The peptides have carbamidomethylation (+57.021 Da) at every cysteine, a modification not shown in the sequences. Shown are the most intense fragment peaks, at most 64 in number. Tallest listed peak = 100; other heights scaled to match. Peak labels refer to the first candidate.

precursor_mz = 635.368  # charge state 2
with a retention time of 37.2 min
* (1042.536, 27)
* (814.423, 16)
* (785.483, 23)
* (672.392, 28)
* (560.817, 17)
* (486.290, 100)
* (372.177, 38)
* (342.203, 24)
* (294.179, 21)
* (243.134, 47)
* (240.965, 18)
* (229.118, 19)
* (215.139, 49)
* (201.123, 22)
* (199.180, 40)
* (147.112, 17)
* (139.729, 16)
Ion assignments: 147.11 is y1 +K, 486.29 is y4 +PLE, 672.39 is y6 +SV, 785.48 is y7 +L, 243.13 is b2 +IE, 372.18 is b3 +E, 215.14 is a2, 201.12 is LS internal
Candidate: IEELLSVPLEK
Confidence in the match: 0.99
PTMs: none
Chemical formula: C58H100N12O19
Theoretical neutral mass: 1268.7228 Da
Matched intensity: 62%
Residues whose order the peaks leave open: I1-E2, S6-V7, P8-E10

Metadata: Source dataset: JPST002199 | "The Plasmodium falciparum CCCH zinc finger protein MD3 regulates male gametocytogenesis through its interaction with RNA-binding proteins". Sample conditions: organism: Plasmodium falciparum. The protein sample was treated with trypsin for digestion. Precursors were fragmented using HCD.